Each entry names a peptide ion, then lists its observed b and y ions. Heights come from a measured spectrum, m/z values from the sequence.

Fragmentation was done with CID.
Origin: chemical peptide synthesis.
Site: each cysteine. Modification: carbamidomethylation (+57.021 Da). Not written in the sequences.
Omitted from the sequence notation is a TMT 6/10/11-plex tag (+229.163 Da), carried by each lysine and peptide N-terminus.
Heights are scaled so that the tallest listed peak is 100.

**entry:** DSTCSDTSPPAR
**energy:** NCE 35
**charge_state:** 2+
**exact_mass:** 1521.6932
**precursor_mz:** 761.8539
343.2088[1] <y3>,345.1971[18] <b1>,432.2292[3] <b2>,440.2616[13] <y4>,527.2936[5] <y5>,533.2769[7] <b3>,628.3413[100] <y6>,693.3075[6] <b4>,
743.3682[16] <y7>,780.3395[5] <b5>,830.4003[4] <y8>,895.3665[91] <b6>,990.4309[6] <y9>,996.4142[6] <b7>,1083.4462[19] <b8>,1091.4786[3] <y10>,
1178.5106[23] <y11>,1180.4989[2] <b9>,1348.5889[4] <b11>

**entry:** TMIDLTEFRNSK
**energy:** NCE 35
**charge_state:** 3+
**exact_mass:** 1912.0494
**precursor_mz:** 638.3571
331.2179[5] <b1>,367.2296[1] <y4(2+)>,376.2757[10] <y1>,440.7637[100] <y5(2+)>,462.2584[7] <b2>,463.3078[11] <y2>,505.2850[2] <y6(2+)>,555.8089[4] <y7(2+)>,
575.3424[7] <b3>,577.3507[21] <y3>,612.3509[82] <y8(2+)>,668.8602[8] <b9(2+)>,669.8644[8] <y9(2+)>,690.3694[74] <b4>,725.8817[4] <b10(2+)>,726.4064[11] <y10(2+)>,
769.3978[7] <b11(2+)>,791.9266[16] <y11(2+)>,803.4534[8] <b5>,880.5202[55] <y5>,904.5011[6] <b6>,1033.5437[21] <b7>,1180.6122[1] <b8>

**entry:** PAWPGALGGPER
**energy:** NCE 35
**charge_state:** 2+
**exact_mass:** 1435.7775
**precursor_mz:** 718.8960
398.2601[34] <b2>,458.2358[2] <y4>,515.2573[4] <y5>,584.3394[48] <b3>,628.3413[3] <y6>,681.3922[1] <b4>,699.3784[3] <y7>,738.4136[3] <b5>,
756.3999[5] <y8>,809.4507[10] <b6>,853.4526[100] <y9>,922.5348[12] <b7>,979.5563[7] <b8>,1036.5778[8] <b9>,1039.5320[20] <y10>,1110.5691[8] <y11>,
1262.6731[11] <b11>

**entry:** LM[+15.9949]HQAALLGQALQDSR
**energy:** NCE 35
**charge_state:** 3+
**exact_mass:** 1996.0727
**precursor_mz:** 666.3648
262.1510[10] <y2>,314.1779[7] <b3(2+)>,343.2543[3] <b1>,345.1825[1] <y6(2+)>,377.1779[11] <y3>,378.2072[16] <b4(2+)>,409.2118[2] <y7(2+)>,413.7258[28] <b5(2+)>,
437.7225[1] <y8(2+)>,449.2443[68] <b6(2+)>,490.2897[11] <b2>,505.2365[23] <y4>,505.7864[100] <b7(2+)>,550.8066[4] <y10(2+)>,562.3284[65] <b8(2+)>,586.3251[24] <y11(2+)>,
590.8391[25] <b9(2+)>,618.3206[27] <y5>,621.8437[4] <y12(2+)>,627.3486[37] <b3>,654.8684[38] <b10(2+)>,685.8730[2] <y13(2+)>,689.3577[19] <y6>,690.3870[56] <b11(2+)>,
746.9290[25] <b12(2+)>,754.4024[2] <y14(2+)>,755.4072[3] <b4>,810.9583[23] <b13(2+)>,817.4163[15] <y7>,826.4443[4] <b5>,827.9201[3] <y15(2+)>,868.4717[21] <b14(2+)>,
874.4377[67] <y8>,897.4814[4] <b6>,911.9878[9] <b15(2+)>,987.5218[19] <y9>,1010.5654[3] <b7>,1100.6058[5] <y10>,1123.6495[2] <b8>,1171.6429[4] <y11>,
1242.6801[2] <y12>

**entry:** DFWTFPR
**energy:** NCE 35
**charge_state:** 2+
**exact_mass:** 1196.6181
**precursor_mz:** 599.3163
175.1190[10] <y1>,272.1717[14] <y2>,345.1971[63] <b1>,353.6872[1] <y5(2+)>,419.2401[18] <y3>,427.2214[2] <y6(2+)>,492.2656[24] <b2>,520.2878[27] <y4>,
678.3448[34] <b3>,706.3671[27] <y5>,779.3926[63] <b4>,853.4355[100] <y6>,926.4610[77] <b5>,1023.5137[13] <b6>

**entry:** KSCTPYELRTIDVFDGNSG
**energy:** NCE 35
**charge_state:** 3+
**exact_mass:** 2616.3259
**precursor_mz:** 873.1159
417.7490[3] <b3(2+)>,449.1627[3] <y5>,468.2729[11] <b4(2+)>,587.4281[11] <b1>,596.2311[5] <y6>,598.3309[8] <b6(2+)>,647.3253[5] <y12(2+)>,662.8522[21] <b7(2+)>,
674.4601[13] <b2>,695.2995[8] <y7>,711.8466[3] <y13(2+)>,719.3942[8] <b8(2+)>,793.3783[5] <y14(2+)>,797.4448[24] <b9(2+)>,810.3264[24] <y8>,834.4908[18] <b3>,
841.9047[58] <y15(2+)>,847.9686[63] <b10(2+)>,904.5107[13] <b11(2+)>,935.5385[5] <b4>,962.0242[100] <b12(2+)>,1011.5583[45] <b13(2+)>,1015.9598[5] <y18(2+)>,1024.4581[3] <y10>,
1085.0925[50] <b14(2+)>,1142.6061[42] <b15(2+)>,1171.1167[18] <b16(2+)>,1180.5593[3] <y11>,1195.6545[3] <b6>,1228.1382[24] <b17(2+)>,1293.6433[5] <y12>,1324.6971[3] <b7>

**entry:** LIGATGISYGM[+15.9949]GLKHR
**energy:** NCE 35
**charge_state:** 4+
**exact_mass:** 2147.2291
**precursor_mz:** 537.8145
335.2215[2] <y3(2+)>,343.2543[3] <b1>,348.5376[2] <y7(3+)>,402.8920[6] <y8(3+)>,420.2743[2] <y5(2+)>,431.9027[20] <y9(3+)>,456.3383[3] <b2>,469.5974[7] <y10(3+)>,
488.6045[14] <y11(3+)>,493.7920[5] <y6(2+)>,513.3598[6] <b3>,522.3027[47] <y7(2+)>,545.9661[2] <y13(3+)>,584.3969[10] <b4>,602.6680[2] <y15(3+)>,603.8344[34] <y8(2+)>,
647.3504[100] <y9(2+)>,658.7131[6] <b15(3+)>,685.4446[7] <b5>,703.8924[10] <y10(2+)>,732.4031[13] <y11(2+)>,742.4661[24] <b6>,782.9270[2] <y12(2+)>,855.5501[4] <b7>

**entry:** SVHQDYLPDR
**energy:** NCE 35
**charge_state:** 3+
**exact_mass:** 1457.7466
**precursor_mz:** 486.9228
175.1190[14] <y1>,277.1684[9] <b3(2+)>,290.1459[1] <y2>,317.2022[3] <b1>,332.1767[2] <y5(2+)>,341.1977[20] <b4(2+)>,387.1987[41] <y3>,389.6901[5] <y6(2+)>,
398.7112[100] <b5(2+)>,416.2707[21] <b2>,453.7194[9] <y7(2+)>,480.2429[18] <b6(2+)>,500.2827[15] <y4>,522.2489[7] <y8(2+)>,536.7849[26] <b7(2+)>,553.3296[54] <b3>,
585.3113[2] <b8(2+)>,642.8247[24] <b9(2+)>,663.3461[25] <y5>,778.3730[21] <y6>,796.4151[1] <b5>,906.4316[4] <y7>